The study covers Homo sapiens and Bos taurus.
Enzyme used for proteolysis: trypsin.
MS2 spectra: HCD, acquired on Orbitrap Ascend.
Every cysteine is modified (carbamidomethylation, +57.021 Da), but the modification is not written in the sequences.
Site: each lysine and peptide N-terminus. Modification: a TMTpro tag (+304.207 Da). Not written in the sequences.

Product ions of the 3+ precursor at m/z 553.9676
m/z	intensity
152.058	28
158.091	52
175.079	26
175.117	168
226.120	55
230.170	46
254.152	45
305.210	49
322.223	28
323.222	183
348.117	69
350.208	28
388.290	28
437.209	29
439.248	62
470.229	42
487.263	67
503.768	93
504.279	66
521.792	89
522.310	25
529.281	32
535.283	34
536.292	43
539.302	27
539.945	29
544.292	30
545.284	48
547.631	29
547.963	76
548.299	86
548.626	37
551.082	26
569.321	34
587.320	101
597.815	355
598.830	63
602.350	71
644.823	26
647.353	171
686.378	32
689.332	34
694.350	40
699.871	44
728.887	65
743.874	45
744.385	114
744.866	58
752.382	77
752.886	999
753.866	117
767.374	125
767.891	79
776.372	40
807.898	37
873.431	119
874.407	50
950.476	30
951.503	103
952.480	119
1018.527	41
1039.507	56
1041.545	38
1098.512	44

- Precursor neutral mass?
  Take the m/z, subtract 1.00728, multiply what remains by 3, and you get 1658.881 Da.

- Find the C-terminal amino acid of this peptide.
  Arginine, R.

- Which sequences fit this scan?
  1) TRGPAPSAMPQSR (0.99)

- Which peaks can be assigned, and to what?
  158.09 -> y1-NH3; 175.12 -> y1; 305.21 -> intact tag; 350.21 -> b4-NH3²⁺; 437.21 -> y8²⁺; 470.23 -> y4-NH3; 487.26 -> y4; 521.79 -> b8²⁺; 547.96 -> parent-H2O³⁺; 548.30 -> parent-NH3³⁺; 587.32 -> b9²⁺; 602.35 -> b3-NH3; 689.33 -> y6; 699.87 -> b11²⁺; 776.37 -> y7; 873.43 -> y8; 1098.51 -> y11

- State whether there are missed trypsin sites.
  Total missed: 1 (after R2).